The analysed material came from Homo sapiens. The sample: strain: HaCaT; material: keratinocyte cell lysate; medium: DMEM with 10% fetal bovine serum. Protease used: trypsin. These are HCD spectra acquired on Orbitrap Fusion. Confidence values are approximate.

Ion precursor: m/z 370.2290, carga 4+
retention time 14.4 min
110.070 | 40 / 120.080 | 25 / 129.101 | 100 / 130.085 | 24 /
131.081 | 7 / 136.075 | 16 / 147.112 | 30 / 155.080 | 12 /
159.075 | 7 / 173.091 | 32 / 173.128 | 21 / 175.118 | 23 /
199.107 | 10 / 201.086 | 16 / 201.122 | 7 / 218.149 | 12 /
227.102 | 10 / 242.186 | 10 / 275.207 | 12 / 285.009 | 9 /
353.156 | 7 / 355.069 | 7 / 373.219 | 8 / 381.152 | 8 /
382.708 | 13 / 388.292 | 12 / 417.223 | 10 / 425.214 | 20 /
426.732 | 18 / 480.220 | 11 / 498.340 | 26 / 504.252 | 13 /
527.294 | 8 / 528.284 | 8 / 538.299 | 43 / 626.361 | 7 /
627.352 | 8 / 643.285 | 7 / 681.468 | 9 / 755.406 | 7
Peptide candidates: not identified
Observed mass: 1476.887 Da